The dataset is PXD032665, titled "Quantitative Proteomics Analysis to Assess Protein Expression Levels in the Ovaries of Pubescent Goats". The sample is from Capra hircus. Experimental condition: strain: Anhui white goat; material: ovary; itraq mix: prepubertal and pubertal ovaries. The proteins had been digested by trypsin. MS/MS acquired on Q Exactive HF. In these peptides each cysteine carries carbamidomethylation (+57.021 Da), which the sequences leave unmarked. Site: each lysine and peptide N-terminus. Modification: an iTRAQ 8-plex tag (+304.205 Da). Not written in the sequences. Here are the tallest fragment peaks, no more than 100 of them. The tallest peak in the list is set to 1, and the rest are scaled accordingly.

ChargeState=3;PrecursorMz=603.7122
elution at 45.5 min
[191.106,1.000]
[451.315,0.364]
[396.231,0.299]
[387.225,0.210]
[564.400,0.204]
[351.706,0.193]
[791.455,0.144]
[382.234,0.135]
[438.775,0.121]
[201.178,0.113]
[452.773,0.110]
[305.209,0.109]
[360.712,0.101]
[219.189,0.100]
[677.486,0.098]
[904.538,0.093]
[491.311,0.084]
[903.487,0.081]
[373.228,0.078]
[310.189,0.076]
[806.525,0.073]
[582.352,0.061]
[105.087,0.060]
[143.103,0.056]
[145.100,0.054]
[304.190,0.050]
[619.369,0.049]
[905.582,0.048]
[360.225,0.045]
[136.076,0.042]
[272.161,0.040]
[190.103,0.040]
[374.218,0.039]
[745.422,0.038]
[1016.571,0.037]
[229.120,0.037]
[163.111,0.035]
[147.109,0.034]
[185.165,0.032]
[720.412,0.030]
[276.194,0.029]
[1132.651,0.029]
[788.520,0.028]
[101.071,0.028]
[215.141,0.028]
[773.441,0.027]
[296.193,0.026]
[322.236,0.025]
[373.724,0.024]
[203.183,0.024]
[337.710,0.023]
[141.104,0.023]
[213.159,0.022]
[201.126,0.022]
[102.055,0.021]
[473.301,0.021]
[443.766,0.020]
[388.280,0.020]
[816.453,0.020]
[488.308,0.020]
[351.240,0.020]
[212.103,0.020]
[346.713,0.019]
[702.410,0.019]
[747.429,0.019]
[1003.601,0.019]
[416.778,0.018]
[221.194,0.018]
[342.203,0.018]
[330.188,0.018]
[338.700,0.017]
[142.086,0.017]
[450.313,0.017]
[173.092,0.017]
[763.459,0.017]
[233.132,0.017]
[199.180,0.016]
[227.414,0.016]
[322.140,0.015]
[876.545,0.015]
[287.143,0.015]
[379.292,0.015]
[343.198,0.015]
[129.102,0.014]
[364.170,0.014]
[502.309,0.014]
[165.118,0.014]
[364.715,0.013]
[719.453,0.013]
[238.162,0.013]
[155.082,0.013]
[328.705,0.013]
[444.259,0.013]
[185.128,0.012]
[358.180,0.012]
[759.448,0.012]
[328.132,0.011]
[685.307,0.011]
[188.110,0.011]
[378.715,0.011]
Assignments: y1 = 451.315, y2 = 564.400, y3 = 677.486, y5 = 905.582, b5 = 904.538, b5^2 = 452.773, b7 = 1132.651, b5-H2O^2 = 443.766, b5-NH3^2 = 444.259
Suggested sequence: LGRICLDILK
Conf.: 85%
Modifications: only the fixed ones
Error: -1.1 ppm
Explained intensity: 17%
Bond coverage: 4 of 9
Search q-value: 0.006
Order not shown by the fragments: L1-C5, L6-D7